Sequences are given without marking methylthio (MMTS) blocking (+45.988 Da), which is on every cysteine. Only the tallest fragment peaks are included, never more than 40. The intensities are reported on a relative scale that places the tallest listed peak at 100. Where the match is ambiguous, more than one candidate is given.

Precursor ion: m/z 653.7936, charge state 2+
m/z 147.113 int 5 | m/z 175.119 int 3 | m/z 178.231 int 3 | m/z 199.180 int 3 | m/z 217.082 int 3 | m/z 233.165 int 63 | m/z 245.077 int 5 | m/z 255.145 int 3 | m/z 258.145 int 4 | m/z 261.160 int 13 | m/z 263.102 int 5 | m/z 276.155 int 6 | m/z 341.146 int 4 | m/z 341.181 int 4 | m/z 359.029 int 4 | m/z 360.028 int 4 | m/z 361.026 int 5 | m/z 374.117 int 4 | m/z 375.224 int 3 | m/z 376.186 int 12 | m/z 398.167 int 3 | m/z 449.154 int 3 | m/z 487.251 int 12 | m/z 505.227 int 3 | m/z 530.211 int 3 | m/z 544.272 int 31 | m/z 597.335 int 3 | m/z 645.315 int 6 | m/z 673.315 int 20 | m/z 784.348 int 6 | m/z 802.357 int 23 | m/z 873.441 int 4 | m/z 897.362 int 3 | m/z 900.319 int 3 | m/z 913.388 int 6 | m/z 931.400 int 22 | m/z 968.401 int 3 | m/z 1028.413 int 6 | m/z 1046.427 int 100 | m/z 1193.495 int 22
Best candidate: LFDEEEGPNEK (99%)
Mods: none
Chemical formula: C56H83N13O23
Calculated monoisotopic mass: 1305.5725 Da
Error: +0.1 ppm
Matched intensity: 86%
Bonds covered: 9 of 10
Taxon: Mus musculus
Precursor neutral mass: 1305.573 Da
Order taken from the database: P8-N9
Assignments:
* 147.113 = y1
* 217.082 = internal DE-CO
* 233.165 = a2
* 245.077 = internal DE
* 258.145 = y2-H2O
* 261.160 = b2
* 263.102 = internal FD
* 276.155 = y2
* 341.146 = internal PNE
* 374.117 = internal DEE
* 376.186 = b3
* 398.167 = internal EGPN
* 487.251 = y4
* 505.227 = b4
* 544.272 = y5
* 673.315 = y6
* 784.348 = y7-H2O
* 802.357 = y7
* 913.388 = y8-H2O
* 931.400 = y8
* 1028.413 = y9-H2O
* 1046.427 = y9
* 1193.495 = y10

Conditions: The sample was obtained from Mus musculus. Proteins were subjected to digestion with trypsin. Precursors were fragmented using HCD.